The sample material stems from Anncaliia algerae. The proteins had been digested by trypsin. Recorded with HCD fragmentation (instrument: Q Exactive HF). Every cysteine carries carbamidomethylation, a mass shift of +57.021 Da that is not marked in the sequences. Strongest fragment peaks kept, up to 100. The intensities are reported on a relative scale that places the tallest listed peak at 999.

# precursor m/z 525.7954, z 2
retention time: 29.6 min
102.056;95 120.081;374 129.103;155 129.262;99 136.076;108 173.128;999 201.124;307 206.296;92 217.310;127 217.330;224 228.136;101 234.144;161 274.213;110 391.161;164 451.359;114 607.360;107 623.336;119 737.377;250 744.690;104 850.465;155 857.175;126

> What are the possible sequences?
SLINEFISK (confident, 99%)

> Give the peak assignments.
{"y(2)": 234.14, "y(5)": 623.34, "y(6)": 737.38, "y(7)": 850.47, "b(2)": 201.12, "y(1)-H2O": 129.10, "a(2)": 173.13, "internal NEF": 391.16, "E immonium": 102.06, "F immonium": 120.08}